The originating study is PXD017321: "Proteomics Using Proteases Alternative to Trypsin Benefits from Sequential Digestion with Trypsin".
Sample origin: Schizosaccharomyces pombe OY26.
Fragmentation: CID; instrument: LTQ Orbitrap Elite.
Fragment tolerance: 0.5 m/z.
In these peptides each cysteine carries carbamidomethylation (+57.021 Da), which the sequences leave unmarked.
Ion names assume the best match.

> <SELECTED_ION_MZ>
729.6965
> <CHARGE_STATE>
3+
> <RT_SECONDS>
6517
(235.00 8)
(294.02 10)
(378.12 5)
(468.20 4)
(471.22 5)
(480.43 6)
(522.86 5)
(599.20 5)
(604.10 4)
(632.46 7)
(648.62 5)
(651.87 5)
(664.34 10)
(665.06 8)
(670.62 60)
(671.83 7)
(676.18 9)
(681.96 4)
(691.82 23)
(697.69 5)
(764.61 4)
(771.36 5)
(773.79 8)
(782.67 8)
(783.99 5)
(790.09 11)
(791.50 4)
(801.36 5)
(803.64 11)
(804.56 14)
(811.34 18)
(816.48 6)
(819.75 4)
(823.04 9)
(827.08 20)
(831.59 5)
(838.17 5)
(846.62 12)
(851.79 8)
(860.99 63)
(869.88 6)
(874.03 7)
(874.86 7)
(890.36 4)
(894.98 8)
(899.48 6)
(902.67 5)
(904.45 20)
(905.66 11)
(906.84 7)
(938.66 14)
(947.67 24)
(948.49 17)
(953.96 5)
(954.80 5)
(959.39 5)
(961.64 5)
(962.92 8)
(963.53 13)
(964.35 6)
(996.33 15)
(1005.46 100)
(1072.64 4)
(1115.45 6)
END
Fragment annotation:
235.00	a2
294.02	y2
378.12	b3
468.20	y4
480.43	b8 2+
670.62	b18 3+
771.36	y7
782.67	b13 2+
804.56	y14-H2O 2+
811.34	b14 2+
846.62	b7
869.88	y15 2+
899.48	y8
904.45	b16 2+
938.66	b17-H2O 2+
947.67	b17 2+
959.39	b8
962.92	y17 2+
1005.46	b18 2+
1072.64	b9
1115.45	y10
Assignment: DFDAIRKLLSEKFGVSSDC
Probability correct: 99%
Formula: C95H151N25O32S; Mass error: -0.0 ppm; Share of listed intensity explained: 47%; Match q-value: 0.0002; Protein's organism: Schizosaccharomyces pombe; Neutral mass: 2186.068 Da; Residues the ladder does not order: D1-F2, I5-K7, S10-E11